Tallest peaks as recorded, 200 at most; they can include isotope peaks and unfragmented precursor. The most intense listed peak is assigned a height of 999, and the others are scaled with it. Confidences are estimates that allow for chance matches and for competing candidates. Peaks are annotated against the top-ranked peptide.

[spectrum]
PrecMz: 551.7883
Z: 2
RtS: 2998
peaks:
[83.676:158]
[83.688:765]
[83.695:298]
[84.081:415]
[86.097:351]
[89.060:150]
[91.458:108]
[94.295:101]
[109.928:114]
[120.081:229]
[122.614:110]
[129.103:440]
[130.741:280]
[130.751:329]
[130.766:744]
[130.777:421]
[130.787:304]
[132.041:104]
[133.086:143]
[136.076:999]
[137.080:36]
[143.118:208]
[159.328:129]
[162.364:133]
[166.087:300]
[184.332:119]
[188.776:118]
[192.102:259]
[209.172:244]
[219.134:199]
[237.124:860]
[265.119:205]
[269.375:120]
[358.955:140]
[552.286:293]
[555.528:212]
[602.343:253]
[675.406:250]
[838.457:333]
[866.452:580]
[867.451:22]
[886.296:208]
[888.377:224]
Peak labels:
166.087,y1+ +F
237.124,y2+ +A
838.457,y7+
265.119,b2+ +YT
866.452,b7+
84.081,imm. K-NH3
120.081,imm. F
136.076,imm. Y
137.080,imm. Y M+1
867.451,b7+ M+1
Interpretation: YTYRGPKAF
Match probability: 98%
Molecular formula: C53H75N13O13; Mass error: +1.2 ppm; Explained intensity: 33%; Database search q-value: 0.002; Taxon: Homo sapiens; Order not shown by the fragments: Y1-T2, Y3-K7

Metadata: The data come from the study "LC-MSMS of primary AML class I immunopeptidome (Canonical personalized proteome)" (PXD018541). The biological material was derived from Homo sapiens. Sample details: material: leukemic blasts; clinical group: acute myeloid leukemia; extract: MHC class I peptides. Undigested sample; no protease applied. Instrument: Q Exactive HF.